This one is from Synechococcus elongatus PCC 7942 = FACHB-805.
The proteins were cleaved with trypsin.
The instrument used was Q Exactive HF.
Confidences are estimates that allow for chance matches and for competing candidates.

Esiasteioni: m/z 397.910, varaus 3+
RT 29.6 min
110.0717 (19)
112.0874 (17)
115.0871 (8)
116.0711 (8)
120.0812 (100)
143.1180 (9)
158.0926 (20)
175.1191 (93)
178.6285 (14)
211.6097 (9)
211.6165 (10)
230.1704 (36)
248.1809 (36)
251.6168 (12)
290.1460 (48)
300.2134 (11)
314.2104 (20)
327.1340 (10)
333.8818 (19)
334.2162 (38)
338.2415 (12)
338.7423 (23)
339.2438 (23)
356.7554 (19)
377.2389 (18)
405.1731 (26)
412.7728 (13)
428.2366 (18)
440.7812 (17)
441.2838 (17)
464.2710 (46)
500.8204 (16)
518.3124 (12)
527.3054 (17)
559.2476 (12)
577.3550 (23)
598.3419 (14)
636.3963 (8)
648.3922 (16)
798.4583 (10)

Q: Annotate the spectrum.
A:
mz,ion
175.1191,y1 +R
377.2389,b1 +(tmt)-F
464.2710,b2 +S
577.3550,b3 +L
648.3922,b4 +A
158.0926,y1-NH3
428.2366,y3-NH3
527.3054,y4-NH3
598.3419,y5-NH3
798.4583,y7-NH3
112.0874,imm(R-NH3)
120.0812,imm(F)
230.1704,tag ion

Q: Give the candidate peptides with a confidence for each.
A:
* (tmt)-FSLAVNRR: 99%

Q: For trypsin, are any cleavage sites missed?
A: The number of missed sites is 1: after R7.

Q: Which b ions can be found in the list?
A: b1, b2, b3 and b4.